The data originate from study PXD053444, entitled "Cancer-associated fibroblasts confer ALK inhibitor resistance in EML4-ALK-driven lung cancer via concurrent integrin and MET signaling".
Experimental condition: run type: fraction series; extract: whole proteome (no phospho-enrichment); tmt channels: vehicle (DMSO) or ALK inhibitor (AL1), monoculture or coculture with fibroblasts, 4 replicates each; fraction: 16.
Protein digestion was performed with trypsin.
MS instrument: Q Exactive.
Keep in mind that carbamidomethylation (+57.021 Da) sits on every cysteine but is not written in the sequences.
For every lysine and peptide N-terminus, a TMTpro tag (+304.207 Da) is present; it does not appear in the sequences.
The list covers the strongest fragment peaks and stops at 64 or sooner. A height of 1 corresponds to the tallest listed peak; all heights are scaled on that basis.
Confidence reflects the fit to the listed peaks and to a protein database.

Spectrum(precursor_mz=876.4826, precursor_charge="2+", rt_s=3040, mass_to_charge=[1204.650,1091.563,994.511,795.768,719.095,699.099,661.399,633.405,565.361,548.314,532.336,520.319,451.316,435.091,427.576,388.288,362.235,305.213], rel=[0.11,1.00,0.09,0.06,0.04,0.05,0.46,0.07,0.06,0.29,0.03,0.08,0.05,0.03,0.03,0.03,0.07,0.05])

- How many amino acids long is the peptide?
  A total of 10 residues.

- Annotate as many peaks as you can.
  451.316 y(1)+ +K, 565.361 y(2)+ +N, 994.511 y(6)+, 1091.563 y(7)+ +P, 1204.650 y(8)+ +I, 362.235 b(1)+ +G, 548.314 b(2)+ +W, 661.399 b(3)+ +I, 520.319 a(2)+, 633.405 a(3)+, 305.213 intact tag

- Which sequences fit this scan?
  GWIPGNEENK
Est. probability: 99%

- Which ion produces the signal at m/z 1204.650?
  The identity of the m/z 1204.650 peak is y(8)+: the last 8 residues (IPGNEENK), charge 1+.

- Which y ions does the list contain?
  y1, y2, y6, y7 and y8.

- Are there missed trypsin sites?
  No, none.

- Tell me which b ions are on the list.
  b1, b2 and b3.